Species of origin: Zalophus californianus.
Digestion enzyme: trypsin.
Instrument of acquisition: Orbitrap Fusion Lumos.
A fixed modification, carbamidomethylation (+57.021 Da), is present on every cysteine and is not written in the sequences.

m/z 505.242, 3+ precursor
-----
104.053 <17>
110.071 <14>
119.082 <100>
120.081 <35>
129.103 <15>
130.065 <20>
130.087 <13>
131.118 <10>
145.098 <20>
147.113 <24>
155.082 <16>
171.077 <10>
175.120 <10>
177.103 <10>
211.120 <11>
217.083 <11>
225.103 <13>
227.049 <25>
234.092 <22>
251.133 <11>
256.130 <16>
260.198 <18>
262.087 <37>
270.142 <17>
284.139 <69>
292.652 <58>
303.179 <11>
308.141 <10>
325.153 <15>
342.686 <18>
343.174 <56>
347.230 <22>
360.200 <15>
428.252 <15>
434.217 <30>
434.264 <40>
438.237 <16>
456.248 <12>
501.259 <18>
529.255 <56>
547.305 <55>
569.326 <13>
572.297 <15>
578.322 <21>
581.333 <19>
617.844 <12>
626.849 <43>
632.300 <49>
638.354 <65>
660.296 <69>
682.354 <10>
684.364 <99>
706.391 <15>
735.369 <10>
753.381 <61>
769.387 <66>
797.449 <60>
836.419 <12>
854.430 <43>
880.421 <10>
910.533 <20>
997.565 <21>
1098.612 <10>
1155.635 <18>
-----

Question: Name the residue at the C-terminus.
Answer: It is lysine (K).

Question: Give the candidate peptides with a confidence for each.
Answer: ARDWMTDGFSSLK [confident]

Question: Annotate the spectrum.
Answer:
104.053  immonium M
120.081  immonium F
129.103  y1-H2O
130.087  y1-NH3
147.113  y1
211.120  b2-NH3
260.198  y2
343.174  b3
347.230  y3
434.264  y4
501.259  a4
529.255  b4
581.333  y5
632.300  a5
638.354  y6
660.296  b5
735.369  y7-H2O
753.381  y7
836.419  y8-H2O
854.430  y8

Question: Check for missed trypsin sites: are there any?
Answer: Missed after R2; count 1.